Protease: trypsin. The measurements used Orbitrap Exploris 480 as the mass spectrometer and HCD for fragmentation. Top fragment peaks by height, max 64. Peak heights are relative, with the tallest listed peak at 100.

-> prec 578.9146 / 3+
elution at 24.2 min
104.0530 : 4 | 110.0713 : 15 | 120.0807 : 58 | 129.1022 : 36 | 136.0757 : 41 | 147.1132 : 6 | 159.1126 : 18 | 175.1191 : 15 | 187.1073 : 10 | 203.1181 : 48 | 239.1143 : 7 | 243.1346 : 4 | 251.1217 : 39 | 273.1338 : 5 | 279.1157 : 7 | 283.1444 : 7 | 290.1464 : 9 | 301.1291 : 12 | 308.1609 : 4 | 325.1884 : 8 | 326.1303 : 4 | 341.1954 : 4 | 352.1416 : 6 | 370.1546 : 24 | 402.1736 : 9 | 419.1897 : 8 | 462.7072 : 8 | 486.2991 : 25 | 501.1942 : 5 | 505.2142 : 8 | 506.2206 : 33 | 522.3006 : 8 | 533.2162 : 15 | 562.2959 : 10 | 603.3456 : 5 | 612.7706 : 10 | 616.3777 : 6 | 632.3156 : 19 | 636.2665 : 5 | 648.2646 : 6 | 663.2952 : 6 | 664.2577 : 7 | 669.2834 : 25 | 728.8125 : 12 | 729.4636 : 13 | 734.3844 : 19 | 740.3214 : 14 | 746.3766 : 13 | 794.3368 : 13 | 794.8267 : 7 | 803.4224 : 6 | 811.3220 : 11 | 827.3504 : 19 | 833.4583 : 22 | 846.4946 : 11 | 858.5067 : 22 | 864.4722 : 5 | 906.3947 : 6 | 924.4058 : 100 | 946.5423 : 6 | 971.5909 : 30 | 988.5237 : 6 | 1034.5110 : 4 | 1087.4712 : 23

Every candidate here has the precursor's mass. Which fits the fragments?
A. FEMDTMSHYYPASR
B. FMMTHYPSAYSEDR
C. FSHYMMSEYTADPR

It is B, FMMTHYPSAYSEDR.

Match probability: 99%
Peak labels: {"104.0530": "M immonium", "110.0713": "H immonium", "120.0807": "F immonium", "136.0757": "Y immonium", "175.1191": "y1", "239.1143": "int TH", "251.1217": "a2", "273.1338": "int HY-CO", "279.1157": "b2", "290.1464": "y2", "301.1291": "int HY", "352.1416": "int MTH-H2O", "370.1546": "int MTH", "419.1897": "y3", "462.7072": "y8++", "501.1942": "int MMTH", "506.2206": "y4", "533.2162": "int MTHY", "612.7706": "y10++", "648.2646": "b5", "663.2952": "y11++", "669.2834": "y5", "728.8125": "y12++", "740.3214": "y6", "794.3368": "y13++", "811.3220": "b6", "827.3504": "y7", "906.3947": "y8-H2O", "924.4058": "y8", "1087.4712": "y9"}